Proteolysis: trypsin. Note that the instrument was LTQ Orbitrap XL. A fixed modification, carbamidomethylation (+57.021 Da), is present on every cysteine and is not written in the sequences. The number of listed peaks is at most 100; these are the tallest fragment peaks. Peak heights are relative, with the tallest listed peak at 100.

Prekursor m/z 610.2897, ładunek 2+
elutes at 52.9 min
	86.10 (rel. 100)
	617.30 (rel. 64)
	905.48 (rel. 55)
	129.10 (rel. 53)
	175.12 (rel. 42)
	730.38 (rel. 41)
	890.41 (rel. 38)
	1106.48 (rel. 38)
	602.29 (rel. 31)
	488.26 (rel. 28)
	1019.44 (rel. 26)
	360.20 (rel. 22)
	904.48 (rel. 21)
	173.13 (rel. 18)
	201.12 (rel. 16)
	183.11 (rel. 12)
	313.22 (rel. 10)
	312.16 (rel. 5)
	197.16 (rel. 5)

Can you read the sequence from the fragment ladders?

A neutral mass of 1218.565 Da follows from the precursor at m/z 610.2897 with charge 2+.

Series: y; read from: C-terminus; start: water plus a proton (19.018):
y1 175.12: +156.10 = R
y3 360.20: +185.08 = possibly A + N, or G + Q
y4 488.26: +128.06 = Q
y5 617.30: +129.04 = E
y6 730.38: +113.08 = L/I
y7 890.41: +160.03 = C(+57.02)
y8 1019.44: +129.03 = E
y9 1106.48: +87.04 = S
Whole peptide (MH+) minus the last y ion: 113.09 = L/I

These steps get as far as LSECLEQ[185.08]R, leaving the gaps open. Mass does not tell L from I, so L stands for either.

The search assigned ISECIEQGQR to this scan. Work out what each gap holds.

185.08 Da is GQ, whose residues add up to 185.080.
Calculated mass 1218.566 Da; observed 1218.565 Da.

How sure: confident
Identified fragments: 86.10 is imm(L/I) | 617.30 is y5 | 175.12 is y1 | 730.38 is y6 | 890.41 is y7 | 1106.48 is y9 | 488.26 is y4 | 1019.44 is y8 | 360.20 is y3 | 173.13 is a2 | 201.12 is b2 | 183.11 is b2-H2O | 312.16 is b3-H2O